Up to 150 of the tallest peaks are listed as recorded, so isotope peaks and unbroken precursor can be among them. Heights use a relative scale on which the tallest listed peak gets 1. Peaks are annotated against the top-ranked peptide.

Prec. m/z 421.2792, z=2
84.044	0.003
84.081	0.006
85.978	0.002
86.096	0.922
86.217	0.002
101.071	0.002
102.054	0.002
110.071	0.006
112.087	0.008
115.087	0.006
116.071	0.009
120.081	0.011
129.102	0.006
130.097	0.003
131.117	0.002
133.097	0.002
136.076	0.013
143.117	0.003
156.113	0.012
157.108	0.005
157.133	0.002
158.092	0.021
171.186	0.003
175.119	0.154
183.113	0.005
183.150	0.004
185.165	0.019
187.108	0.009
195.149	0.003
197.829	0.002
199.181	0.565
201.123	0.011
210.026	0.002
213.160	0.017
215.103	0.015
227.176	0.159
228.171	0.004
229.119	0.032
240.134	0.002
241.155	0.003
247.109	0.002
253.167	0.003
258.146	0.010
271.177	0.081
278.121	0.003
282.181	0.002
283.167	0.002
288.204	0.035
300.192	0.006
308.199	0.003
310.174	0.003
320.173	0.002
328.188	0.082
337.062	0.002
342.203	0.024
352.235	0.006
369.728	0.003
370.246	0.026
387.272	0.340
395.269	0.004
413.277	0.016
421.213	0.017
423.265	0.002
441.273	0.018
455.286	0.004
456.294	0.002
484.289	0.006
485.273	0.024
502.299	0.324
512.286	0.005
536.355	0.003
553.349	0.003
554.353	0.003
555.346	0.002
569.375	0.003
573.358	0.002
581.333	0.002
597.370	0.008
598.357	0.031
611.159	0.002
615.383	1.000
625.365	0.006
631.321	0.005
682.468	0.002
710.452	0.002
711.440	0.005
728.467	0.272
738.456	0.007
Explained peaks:
y1: 175.119
y2: 288.204
y3: 387.272
y4: 502.299
y5: 615.383
y5(2+): 308.199
y6: 728.467
b2: 227.176
b4: 455.286
y1-H2O: 157.108
y1-NH3: 158.092
y2-NH3: 271.177
y3-NH3: 370.246
y4-H2O: 484.289
y4-NH3: 485.273
y5-H2O: 597.370
y5-NH3: 598.357
y6-H2O: 710.452
y6-NH3: 711.440
a2: 199.181
int(VI-CO): 185.165
int(DV-CO): 187.108
int(LD-CO): 201.123
int(VI): 213.160
int(DV): 215.103
int(LD): 229.119
int(LDV): 328.188
int(LLD): 342.203
int(LLDV): 441.273
immonium L/I: 86.096
immonium R-NH3: 112.087
b4+i: 456.294
Suggested sequence: LLLDVIR, probability 0.99
Modified residues: none | Chemical formula: C39H72N10O10 | Theoretical neutral mass: 840.5433 Da | Explained intensity: 94% | Bonds covered: 6 of 6 | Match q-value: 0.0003 | Measured neutral mass: 840.544 Da | Order not shown by the fragments: none

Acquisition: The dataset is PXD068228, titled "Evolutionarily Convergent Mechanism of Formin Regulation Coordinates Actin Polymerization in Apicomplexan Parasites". The sample derives from Toxoplasma gondii ME49. The sample was digested using trypsin. The instrument in this experiment was Orbitrap Eclipse.